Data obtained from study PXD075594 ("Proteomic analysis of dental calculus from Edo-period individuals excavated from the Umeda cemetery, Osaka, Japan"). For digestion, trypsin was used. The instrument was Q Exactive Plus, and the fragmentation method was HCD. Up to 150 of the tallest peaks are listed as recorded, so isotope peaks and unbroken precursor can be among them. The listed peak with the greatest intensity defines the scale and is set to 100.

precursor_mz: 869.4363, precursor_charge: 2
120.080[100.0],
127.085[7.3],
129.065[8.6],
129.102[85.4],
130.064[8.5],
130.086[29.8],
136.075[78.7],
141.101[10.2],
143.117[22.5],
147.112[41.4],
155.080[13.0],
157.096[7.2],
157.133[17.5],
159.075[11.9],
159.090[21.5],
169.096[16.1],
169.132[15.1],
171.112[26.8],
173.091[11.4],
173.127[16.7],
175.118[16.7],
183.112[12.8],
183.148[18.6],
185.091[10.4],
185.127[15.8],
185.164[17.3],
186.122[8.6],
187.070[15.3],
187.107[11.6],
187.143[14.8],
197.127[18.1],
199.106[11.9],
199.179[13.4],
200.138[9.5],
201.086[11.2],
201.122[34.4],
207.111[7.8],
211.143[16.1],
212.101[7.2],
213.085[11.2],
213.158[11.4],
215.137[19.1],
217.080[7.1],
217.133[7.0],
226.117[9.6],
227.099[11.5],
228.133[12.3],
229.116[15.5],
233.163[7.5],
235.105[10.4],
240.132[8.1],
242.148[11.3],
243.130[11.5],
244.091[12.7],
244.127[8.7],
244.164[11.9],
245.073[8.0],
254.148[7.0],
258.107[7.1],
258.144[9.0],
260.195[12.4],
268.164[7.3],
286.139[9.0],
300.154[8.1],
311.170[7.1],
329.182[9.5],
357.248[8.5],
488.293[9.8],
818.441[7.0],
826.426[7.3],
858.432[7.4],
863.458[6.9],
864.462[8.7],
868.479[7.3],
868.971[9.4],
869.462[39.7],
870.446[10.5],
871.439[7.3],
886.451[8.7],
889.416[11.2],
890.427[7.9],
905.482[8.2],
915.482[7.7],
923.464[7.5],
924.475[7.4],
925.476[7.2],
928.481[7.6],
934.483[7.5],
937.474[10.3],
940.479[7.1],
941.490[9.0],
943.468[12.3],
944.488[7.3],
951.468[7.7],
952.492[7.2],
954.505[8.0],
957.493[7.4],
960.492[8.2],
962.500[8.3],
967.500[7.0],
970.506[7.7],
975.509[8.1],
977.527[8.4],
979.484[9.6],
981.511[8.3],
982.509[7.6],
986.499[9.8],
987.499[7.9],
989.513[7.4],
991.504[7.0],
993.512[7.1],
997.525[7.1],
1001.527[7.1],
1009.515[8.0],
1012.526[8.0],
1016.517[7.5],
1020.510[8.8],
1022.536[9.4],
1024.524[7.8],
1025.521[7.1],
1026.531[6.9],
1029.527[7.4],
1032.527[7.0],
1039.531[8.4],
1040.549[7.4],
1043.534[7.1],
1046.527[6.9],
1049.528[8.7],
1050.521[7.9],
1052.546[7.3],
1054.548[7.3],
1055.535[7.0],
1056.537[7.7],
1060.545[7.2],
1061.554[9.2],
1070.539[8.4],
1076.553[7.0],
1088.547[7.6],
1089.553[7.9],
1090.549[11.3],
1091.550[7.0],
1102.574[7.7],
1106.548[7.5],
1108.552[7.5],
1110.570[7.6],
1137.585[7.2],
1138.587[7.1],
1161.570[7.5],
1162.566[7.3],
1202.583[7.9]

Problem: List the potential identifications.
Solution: LGASFTAFGPWN(deam)MPLK
Match probability: 0.95
Lower-ranked matches: none

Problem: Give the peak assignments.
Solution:
120.080  imm. F
129.102  y1-H2O
130.086  y1-NH3
143.117  a2
147.112  y1
159.090  imm. W
171.112  b2
242.148  b3
260.195  y2
311.170  b4-H2O
329.182  b4
357.248  y3
488.293  y4
886.451  y7
943.468  y8
1090.549  y9
1091.550  y9 isotope
1161.570  y10
1162.566  y10 isotope

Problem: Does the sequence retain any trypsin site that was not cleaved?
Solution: None were missed.